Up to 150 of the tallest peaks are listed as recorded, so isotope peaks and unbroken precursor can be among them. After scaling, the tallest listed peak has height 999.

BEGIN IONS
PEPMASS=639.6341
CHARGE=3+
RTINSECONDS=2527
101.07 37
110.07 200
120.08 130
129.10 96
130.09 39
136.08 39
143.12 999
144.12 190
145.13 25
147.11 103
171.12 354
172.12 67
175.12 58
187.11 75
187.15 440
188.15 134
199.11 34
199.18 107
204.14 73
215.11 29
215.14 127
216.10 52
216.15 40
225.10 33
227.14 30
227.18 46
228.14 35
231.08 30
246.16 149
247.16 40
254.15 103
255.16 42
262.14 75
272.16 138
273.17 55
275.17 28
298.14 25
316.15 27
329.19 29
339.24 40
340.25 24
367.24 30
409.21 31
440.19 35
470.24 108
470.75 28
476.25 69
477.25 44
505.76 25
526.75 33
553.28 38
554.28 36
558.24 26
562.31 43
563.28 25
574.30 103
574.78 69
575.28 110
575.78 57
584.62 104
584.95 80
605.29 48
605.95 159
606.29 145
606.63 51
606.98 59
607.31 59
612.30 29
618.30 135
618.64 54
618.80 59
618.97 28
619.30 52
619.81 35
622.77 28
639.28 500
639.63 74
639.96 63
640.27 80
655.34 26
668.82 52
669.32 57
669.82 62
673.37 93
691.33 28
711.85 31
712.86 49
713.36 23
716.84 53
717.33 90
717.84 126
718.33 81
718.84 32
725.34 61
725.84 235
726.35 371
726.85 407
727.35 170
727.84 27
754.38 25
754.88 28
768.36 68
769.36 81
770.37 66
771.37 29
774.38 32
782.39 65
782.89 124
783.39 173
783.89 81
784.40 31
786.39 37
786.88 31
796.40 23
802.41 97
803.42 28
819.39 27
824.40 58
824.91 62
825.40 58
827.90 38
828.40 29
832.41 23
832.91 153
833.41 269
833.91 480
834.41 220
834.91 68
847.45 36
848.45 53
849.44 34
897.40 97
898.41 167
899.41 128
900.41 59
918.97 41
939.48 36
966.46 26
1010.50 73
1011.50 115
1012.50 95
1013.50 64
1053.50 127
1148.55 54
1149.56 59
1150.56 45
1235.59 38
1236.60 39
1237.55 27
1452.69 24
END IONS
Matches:
1) TPM(+15.99)M(+15.99)WDIAHEVGQNAGK	0.99
Modified residues: oxidation on M3 and oxidation on M4 | Chemical formula: C81H125N23O27S2 | Calculated monoisotopic mass: 1915.8557 Da | Error: +12.9 ppm | Explained intensity: 21% | Order not fixed by the main ion series: G12-N14
Fragment ions:
- y1, 147.11
- y2, 204.14
- y3, 275.17
- y6, 574.30
- y7, 673.37
- y8, 802.41
- y9, 939.48
- y9 2+, 470.24
- y10, 1010.50
- y10 2+, 505.76
- y11 2+, 562.31
- y12 2+, 619.81
- y13 2+, 712.86
- y14 2+, 786.39
- y16 3+, 605.95
- b2, 199.11
- b9 2+, 558.24
- b10 2+, 622.77
- y1-H2O, 129.10
- y1-NH3, 130.09
- y2-NH3, 187.11
- y14-CH4SO 2+, 754.38
- a2, 171.12
- precursor-CH4SO 3+, 618.30
- precursor 3+, 639.63
- Q immonium, 101.07
- H immonium, 110.07
- a2 isotope, 172.12
- y9 2+ isotope, 470.75
- y16 3+ isotope, 606.29
- precursor-CH4SO 3+ isotope, 618.64
- precursor-CH4SO 3+ 2nd isotope, 618.97
- precursor-CH4SO 3+ 3rd isotope, 619.30
- precursor 3+ isotope, 639.96
- y13 2+ isotope, 713.36
- y14-CH4SO 2+ isotope, 754.88
- y8 isotope, 803.42
Likely co-fragmented peptide: ILSFQSENVDK, 2+, precursor 640.34. Ions: b2 227.18, y2 262.14, y6 691.33, y7 819.39, y8 966.46, y9 1053.50

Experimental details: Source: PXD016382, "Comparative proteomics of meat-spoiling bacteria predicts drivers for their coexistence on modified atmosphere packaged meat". Conditions of this sample: material: bacterial cells; medium: meat simulation medium; time: exponential growth phase. Proteins were digested with trypsin. Fragmentation by HCD; spectra measured on Q Exactive HF-X.